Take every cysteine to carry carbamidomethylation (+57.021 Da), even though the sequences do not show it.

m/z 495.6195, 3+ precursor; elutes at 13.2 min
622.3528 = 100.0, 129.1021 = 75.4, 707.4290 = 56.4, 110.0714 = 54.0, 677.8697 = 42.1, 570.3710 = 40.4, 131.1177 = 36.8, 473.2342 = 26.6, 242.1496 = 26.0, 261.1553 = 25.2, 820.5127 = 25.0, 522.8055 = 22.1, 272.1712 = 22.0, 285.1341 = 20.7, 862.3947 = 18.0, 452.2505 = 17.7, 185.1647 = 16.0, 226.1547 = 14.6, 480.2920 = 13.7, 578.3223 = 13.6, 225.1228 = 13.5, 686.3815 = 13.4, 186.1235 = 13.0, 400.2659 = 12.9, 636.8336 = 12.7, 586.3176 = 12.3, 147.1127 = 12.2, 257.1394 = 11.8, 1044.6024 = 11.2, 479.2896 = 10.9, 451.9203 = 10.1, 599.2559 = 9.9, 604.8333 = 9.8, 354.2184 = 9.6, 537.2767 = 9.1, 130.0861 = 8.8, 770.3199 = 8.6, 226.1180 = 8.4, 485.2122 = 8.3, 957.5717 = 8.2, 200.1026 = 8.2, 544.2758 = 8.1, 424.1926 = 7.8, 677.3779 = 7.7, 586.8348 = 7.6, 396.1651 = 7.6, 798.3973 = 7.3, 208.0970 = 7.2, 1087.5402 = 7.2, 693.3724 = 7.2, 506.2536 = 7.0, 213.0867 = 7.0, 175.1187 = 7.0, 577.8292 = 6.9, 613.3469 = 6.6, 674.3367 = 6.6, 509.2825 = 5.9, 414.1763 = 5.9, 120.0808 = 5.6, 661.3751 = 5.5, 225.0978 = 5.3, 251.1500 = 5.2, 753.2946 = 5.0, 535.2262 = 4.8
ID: LQAQSHLHGIKPR
Confidence: high, 99%
Next best: -
PTMs: none
Chemical formula: C65H109N23O17
Explained intensity: 54%
Source protein: Mitochondrial brown fat uncoupling protein 1 (UCP1, P25874)
Residues: 141-153
Order not shown by the fragments: G9-I10
Fragment matches: immonium H = 110.0714, y1 = 175.1187, QA internal = 200.1026, SH internal = 225.0978, b2-NH3 = 225.1228, KP internal = 226.1547, b2 = 242.1496, HL internal = 251.1500, y2 = 272.1712, y6++ = 354.2184, y3 = 400.2659, AQSH internal = 424.1926, y8++ = 479.2896, y9++ = 522.8055, y5 = 570.3710, y10-H2O++ = 577.8292, y10-NH3++ = 578.3223, y10++ = 586.8348, y11-H2O++ = 613.3469, y11++ = 622.3528, y12-H2O++ = 677.3779, y12-NH3++ = 677.8697, y12++ = 686.3815, y6 = 707.4290, y7 = 820.5127, y8 = 957.5717, y9 = 1044.6024
Probably mixed in: HFEANNGKLPDNK/3 at m/z 495.25, with y1 = 147.1127, y2 = 261.1553, b2 = 285.1341, b3 = 414.1763, y4 = 473.2342, b4 = 485.2122, y5 = 586.3176, b5 = 599.2559, b7 = 770.3199

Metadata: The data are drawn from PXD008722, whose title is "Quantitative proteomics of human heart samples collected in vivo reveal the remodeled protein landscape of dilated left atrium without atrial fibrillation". Sample: Homo sapiens. Sample details: material: right atrium biopsy; clinical group: mitral valve regurgitation; fraction: 9. Digestion: trypsin. The instrument was Q Exactive, and the fragmentation method was HCD.